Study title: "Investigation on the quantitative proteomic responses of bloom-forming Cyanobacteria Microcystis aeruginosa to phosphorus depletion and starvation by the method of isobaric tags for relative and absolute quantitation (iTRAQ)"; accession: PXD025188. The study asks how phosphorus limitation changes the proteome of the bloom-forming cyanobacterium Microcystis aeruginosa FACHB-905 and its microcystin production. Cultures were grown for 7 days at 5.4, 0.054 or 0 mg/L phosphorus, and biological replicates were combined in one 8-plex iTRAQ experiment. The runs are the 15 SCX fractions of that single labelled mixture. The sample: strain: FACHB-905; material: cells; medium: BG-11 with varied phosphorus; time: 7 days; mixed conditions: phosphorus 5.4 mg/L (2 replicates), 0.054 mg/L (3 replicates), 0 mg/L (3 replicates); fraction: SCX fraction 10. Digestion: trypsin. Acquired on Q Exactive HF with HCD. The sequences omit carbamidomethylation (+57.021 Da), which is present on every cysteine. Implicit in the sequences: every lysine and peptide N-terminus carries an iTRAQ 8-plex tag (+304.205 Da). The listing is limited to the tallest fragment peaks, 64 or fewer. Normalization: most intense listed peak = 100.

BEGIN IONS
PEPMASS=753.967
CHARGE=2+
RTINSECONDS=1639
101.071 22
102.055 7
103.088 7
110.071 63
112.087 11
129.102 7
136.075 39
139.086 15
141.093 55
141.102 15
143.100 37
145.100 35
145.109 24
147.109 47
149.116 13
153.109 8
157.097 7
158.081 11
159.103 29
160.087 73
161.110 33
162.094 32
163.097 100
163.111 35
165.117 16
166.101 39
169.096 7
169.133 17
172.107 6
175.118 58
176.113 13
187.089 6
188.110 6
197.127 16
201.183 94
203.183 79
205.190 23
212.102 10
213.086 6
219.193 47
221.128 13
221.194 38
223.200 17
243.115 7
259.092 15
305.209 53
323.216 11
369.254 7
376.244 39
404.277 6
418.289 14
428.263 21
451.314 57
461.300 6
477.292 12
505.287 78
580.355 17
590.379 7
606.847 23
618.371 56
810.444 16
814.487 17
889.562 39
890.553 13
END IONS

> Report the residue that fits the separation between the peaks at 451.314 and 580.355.
The spacing of 129.041 matches glutamate (E), whose residue mass is 129.043.

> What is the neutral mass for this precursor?
Using (m/z − 1.00728) × 2, the mass is 1505.919 Da.

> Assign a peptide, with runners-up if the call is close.
AEIPVIEK
Probability correct: 0.98

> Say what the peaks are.
451.31 = y1+ | 580.36 = y2+ | 889.56 = y5+ | 376.24 = b1+ | 505.29 = b2+ | 618.37 = b3+ | 814.49 = b5+ | 477.29 = a2+ | 590.38 = a3+ | 102.06 = immonium E | 305.21 = cleaved tag

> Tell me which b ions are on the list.
b1, b2, b3 and b5.